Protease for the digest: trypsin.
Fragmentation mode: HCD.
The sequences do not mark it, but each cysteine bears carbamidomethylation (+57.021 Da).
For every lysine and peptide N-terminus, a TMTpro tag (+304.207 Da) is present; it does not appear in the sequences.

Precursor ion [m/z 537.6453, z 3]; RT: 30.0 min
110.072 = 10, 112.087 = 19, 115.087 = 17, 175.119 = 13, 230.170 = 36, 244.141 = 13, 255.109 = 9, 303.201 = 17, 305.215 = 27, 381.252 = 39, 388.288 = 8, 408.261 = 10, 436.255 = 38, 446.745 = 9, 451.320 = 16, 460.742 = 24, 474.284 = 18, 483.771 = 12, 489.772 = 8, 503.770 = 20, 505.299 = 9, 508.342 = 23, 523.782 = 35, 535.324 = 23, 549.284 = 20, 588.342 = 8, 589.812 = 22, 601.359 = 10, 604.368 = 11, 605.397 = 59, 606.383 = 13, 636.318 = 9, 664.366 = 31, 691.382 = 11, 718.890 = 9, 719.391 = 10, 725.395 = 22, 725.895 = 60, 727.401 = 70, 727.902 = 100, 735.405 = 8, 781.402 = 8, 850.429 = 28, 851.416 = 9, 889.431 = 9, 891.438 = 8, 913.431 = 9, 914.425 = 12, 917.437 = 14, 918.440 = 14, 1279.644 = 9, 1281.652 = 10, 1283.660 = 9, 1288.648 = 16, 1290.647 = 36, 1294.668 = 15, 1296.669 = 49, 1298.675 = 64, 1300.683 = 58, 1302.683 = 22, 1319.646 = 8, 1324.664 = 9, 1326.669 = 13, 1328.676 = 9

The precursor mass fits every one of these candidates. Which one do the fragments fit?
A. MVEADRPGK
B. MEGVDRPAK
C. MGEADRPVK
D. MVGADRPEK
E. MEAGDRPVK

Option A: MVEADRPGK. Matched b and y fragment ions: 13 for A, 3 for B, 3 for C, 4 for D and 3 for E.

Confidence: 99%
Peak annotations:
112.087 Imm-R-NH3
303.201 y3 2+
305.215 whole tag
381.252 y4 2+
408.261 a1
436.255 b1
451.320 y1
474.284 y6 2+
503.770 b6 2+
508.342 y2
535.324 b2
588.342 y8 2+
605.397 y3
664.366 b3
735.405 b4
850.429 b5